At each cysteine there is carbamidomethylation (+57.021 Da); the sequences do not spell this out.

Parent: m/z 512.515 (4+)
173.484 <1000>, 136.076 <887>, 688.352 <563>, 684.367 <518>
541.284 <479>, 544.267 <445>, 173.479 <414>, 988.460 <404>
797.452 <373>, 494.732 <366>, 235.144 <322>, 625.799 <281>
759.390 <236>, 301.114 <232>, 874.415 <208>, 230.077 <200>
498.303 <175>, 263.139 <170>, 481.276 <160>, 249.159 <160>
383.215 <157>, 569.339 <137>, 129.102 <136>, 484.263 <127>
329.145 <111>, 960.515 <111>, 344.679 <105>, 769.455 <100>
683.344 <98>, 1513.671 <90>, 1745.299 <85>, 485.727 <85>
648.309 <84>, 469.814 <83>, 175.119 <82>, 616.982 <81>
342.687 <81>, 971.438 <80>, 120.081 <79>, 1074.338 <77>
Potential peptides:
  KLAANADLYVNDAFGTAHR (very high, 99%)
Backbone bonds with an ion: 13 of 18 | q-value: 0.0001
Peak labels: {"imm(Y)": 136.076, "y6": 688.352, "b7": 684.367, "y5": 541.284, "y10++": 544.267, "y9": 988.460, "b8": 797.452, "y9++": 494.732, "YV-CO internal": 235.144, "y11++": 625.799, "y7": 759.390, "NAD internal": 301.114, "y8": 874.415, "ND internal": 230.077, "b5": 498.303, "YV internal": 263.139, "b5-NH3": 481.276, "y3": 383.215, "b6": 569.339, "y4": 484.263, "VND internal": 329.145, "b9": 960.515, "y6++": 344.679, "a8": 769.455, "y9-H2O++": 485.727, "y1": 175.119, "b7++": 342.687, "y9-NH3": 971.438, "imm(F)": 120.081}

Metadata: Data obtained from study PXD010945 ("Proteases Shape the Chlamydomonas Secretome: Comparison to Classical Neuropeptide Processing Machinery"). The origin of the sample is Chlamydomonas reinhardtii. Soluble mating secretome separated by SDS-PAGE, gel slices in-gel digested with trypsin; nanoUPLC C18 reversed-phase, 3-35% acetonitrile gradient, Orbitrap Fusion DDA; Mascot search. The sample: material: soluble secretome of mating gametes; extract: SDS-PAGE gel slice, tryptic digest. Peptides were produced with trypsin as the protease. Spectra were acquired by HCD fragmentation; the instrument was Orbitrap Fusion.